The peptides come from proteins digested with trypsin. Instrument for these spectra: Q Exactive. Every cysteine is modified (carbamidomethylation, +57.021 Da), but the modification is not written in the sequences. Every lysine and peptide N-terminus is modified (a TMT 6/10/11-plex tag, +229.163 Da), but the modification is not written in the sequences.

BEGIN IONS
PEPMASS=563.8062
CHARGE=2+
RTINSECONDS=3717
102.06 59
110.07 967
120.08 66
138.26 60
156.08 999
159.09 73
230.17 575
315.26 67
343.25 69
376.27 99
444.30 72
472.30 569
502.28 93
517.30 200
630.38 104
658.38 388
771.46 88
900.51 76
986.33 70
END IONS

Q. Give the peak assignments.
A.
  156.08 y1
  343.25 b1
  472.30 b2
  658.38 b3
  771.46 b4
  900.51 b5
  315.26 a1
  444.30 a2
  630.38 a3
  102.06 immonium E
  110.07 immonium H
  159.09 immonium W
  230.17 tag ion

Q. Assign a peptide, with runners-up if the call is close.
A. IEWLEAH
Conf.: 99%